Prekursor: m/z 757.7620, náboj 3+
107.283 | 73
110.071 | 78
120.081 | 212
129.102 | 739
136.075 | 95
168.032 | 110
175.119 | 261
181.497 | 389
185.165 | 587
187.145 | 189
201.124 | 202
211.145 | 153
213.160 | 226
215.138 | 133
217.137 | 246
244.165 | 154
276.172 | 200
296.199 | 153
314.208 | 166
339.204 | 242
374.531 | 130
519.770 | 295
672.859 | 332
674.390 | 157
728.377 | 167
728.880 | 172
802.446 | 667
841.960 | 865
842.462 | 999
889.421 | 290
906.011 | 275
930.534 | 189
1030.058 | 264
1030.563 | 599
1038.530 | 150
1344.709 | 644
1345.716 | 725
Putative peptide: VITFKPLQPTSEKGESLIQR (0.90)
Modifications: none | Error: +0.3 ppm | From protein: PH domain-containing protein (TGME49_202120, S8GEJ5) | Protein positions: 1213-1232 | Taxon: Toxoplasma gondii | Residues whose order the peaks leave open: V1-I2, P6-Q8, P9-E12, G14-Q19
Fragment ions: Imm-F 120.081, y1 175.119, a2 185.165, int(IT-CO) 187.145, int(SL) 201.124, int(PL) 211.145, b2 213.160, int(IT) 215.138, int(FK) 276.172, b3-H2O 296.199, b3 314.208, int(PLQ) 339.204, y12²⁺ 672.859, y13-NH3²⁺ 728.377, y13-NH3²⁺ iso1 728.880, y7 802.446, y15²⁺ 841.960, y15²⁺ iso1 842.462, y16²⁺ 906.011, y8 930.534, y18²⁺ 1030.058, y18²⁺ iso1 1030.563, y12 1344.709, y12 iso1 1345.716

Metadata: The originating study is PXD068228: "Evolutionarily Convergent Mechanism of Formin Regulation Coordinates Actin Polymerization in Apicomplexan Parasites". organism=Toxoplasma gondii ME49. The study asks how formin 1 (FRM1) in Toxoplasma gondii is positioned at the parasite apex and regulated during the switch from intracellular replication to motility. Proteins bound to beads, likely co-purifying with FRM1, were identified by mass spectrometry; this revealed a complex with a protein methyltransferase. Experimental condition: strain: ME49; extract: in-gel tryptic digest. Digestion was done with trypsin. Instrument used: Orbitrap Eclipse.